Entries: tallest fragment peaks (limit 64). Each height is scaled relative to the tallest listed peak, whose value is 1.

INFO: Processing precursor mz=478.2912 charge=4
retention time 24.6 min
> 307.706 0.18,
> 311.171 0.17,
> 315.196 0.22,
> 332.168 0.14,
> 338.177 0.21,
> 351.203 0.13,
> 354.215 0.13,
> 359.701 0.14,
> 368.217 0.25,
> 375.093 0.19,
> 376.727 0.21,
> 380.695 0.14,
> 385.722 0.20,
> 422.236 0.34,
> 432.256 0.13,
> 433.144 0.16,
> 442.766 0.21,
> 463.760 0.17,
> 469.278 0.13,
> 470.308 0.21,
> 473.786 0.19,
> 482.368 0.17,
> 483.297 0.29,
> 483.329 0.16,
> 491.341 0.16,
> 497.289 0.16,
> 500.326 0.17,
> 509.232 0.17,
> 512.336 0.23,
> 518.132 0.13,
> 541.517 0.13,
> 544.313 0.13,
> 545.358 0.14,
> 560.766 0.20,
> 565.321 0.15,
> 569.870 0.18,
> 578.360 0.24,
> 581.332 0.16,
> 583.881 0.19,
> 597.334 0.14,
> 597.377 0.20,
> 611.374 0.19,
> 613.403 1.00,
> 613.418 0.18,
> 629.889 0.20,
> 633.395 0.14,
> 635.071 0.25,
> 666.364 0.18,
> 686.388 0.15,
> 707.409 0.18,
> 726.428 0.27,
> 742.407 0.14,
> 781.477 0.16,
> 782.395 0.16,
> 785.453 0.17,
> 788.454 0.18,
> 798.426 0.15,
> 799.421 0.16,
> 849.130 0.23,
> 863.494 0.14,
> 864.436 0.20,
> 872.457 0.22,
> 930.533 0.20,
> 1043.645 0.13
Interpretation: LAM[Oxidation]KLQNLQLQPGKAKL (confidence 0.80); or another sequence or form (confidence 0.20)
Fragment matches:
y6+ 613.403
y15++ 863.494
y15++++ 432.256
b3+ 332.168
b6++ 351.203
y9-NH3++ 483.297
y14-NH3++ 781.477
b7-NH3+ 798.426
parent-H2O++++ 473.786

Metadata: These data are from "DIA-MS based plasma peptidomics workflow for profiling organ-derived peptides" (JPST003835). Organism: Mus musculus. Recorded for this sample: material: liver; extract: endogenous peptide extract. Prep note: protease digestion skipped. Acquisition was done on timsTOF HT.